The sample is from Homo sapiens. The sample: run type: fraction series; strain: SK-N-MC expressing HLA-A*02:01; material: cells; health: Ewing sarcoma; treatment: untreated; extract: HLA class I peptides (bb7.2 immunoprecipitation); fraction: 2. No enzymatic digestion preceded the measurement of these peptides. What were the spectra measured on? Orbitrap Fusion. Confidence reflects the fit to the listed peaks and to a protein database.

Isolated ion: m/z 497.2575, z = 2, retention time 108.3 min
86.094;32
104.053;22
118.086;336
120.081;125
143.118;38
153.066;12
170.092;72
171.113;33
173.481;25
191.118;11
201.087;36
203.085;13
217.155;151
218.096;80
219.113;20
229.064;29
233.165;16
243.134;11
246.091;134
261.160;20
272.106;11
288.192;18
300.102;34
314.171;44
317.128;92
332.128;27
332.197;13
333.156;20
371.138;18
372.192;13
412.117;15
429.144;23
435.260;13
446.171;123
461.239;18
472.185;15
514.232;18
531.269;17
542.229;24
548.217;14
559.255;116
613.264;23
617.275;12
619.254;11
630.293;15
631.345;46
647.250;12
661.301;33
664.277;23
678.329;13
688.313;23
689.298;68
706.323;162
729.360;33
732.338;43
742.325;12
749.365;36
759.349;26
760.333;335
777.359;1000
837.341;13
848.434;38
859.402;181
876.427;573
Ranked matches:
1. NMAELFAVV (0.99)
Chemical formula: C45H72N10O13S
Theoretical neutral mass: 992.5001 Da
Error: +0.3 ppm
Intensity explained: 89%
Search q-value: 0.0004
Protein's organism: Homo sapiens
Observed mass: 992.500 Da
Assigned peaks: 777.359: b7, 876.427: b8, 118.086: y1, 760.333: b7-NH3, 859.402: b8-NH3, 706.323: b6, 217.155: y2, 246.091: b2, 120.081: imm(F), 446.171: b4, 559.255: b5, 317.128: b3, 218.096: a2, 689.298: b6-NH3, 314.171: AEL internal, 143.118: AV-CO internal, 848.434: a8, 201.087: AE internal, 749.365: a7, 300.102: b3-NH3, 171.113: AV internal, 86.094: imm(L/I), 229.064: b2-NH3, 332.128: MAE internal, 759.349: b7-H2O, 542.229: b5-NH3, 429.144: b4-NH3, 688.313: b6-H2O, 104.053: imm(M), 261.160: LF internal, 219.113: FA internal, 288.192: y3, 461.239: AELF internal, 233.165: LF-CO internal, 203.085: MA internal, 678.329: a6, 435.260: y4, 332.197: LFA internal, 191.118: FA-CO internal, 243.134: EL internal